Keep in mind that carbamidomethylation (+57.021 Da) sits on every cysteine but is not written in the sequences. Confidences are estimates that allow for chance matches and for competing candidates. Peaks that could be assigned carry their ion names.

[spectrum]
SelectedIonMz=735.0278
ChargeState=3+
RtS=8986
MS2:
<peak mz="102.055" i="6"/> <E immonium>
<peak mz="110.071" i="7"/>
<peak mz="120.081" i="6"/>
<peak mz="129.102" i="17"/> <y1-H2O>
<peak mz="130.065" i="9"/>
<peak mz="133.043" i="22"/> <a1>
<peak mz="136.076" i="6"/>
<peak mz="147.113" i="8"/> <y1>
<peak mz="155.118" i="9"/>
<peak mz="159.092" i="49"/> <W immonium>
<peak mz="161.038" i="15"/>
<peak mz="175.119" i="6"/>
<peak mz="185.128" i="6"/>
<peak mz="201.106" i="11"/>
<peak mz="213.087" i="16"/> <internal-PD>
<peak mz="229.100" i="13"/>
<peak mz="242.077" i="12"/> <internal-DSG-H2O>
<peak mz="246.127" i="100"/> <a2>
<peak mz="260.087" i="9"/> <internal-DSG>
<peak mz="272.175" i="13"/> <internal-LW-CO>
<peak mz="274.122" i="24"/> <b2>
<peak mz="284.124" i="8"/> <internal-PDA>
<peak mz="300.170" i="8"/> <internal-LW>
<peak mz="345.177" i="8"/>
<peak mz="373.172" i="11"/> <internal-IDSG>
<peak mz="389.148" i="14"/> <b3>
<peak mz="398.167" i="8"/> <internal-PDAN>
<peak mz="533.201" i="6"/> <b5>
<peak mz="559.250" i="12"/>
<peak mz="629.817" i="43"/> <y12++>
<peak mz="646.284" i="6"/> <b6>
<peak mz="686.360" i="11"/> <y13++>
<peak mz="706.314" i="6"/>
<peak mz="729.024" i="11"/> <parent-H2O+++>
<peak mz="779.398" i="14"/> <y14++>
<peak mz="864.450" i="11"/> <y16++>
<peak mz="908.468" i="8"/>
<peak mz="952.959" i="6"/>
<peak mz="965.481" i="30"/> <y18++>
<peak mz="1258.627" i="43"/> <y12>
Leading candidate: CIDSGLWIPDANAAKEESVK (90%)
Theoretical neutral mass: 2202.0627 Da; Mass error: -0.5 ppm; Explained intensity: 80%; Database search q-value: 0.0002; Measured neutral mass: 2202.062 Da; Order not shown by the fragments: C1-I2, P9-V19

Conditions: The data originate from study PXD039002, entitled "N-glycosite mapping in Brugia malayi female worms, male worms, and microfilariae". The sample under study is from Brugia malayi. Sample details: material: whole worms; time: adult male; treatment: PNGase F deglycosylation in 18O water; extract: total tryptic peptides (no enrichment). Protein digestion was performed with trypsin. The instrument used was Q Exactive.